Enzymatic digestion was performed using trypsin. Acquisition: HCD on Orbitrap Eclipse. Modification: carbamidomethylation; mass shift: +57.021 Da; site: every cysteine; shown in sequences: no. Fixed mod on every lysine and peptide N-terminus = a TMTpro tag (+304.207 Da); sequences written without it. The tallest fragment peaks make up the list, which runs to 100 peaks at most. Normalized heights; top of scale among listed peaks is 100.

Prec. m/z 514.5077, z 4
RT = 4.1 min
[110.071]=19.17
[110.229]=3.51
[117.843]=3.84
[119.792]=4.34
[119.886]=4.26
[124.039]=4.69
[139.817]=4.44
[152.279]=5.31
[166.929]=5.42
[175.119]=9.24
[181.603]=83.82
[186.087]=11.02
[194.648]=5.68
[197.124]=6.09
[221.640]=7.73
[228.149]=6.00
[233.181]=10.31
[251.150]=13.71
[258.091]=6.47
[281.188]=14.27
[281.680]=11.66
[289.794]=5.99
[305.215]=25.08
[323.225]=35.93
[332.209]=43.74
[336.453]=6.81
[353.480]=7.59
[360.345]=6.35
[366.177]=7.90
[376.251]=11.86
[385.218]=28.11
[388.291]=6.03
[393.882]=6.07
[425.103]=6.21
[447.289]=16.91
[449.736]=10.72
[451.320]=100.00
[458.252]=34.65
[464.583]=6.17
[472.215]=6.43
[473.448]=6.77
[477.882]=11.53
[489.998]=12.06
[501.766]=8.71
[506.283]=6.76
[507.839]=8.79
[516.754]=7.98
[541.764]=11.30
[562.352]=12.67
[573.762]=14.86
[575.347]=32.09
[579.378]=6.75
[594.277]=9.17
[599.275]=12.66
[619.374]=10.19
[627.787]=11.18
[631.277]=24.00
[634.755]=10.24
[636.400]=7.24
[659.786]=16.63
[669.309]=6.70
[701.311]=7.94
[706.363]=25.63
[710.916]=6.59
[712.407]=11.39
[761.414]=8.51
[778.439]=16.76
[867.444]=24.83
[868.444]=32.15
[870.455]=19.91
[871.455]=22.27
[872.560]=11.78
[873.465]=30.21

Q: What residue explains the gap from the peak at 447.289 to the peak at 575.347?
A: The interval measures 128.058 and matches glutamine (Q), residue mass 128.059.

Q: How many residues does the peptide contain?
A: Residue count: 14.

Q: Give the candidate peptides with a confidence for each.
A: AAQHGM(ox)DDDGTGQK
Confidence in the match: firm

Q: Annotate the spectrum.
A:
imm(H)	110.07
y2-NH3++	281.68
whole tag	305.22
b1+	376.25
b5++	385.22
b2+	447.29
y1+	451.32
y2-NH3+	562.35
b8++	573.76
b3+	575.35
y2+	579.38
y3-NH3+	619.37
b9++	631.28
y3+	636.40
b10++	659.79
b11-H2O++	701.31
b4+	712.41

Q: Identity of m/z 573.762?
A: Peak at m/z 573.762, assigned b8++: the first 8 residues (AAQHGMDD), charge 2+.

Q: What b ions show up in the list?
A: b1, b2, b3, b4, b5, b8, b9 and b10.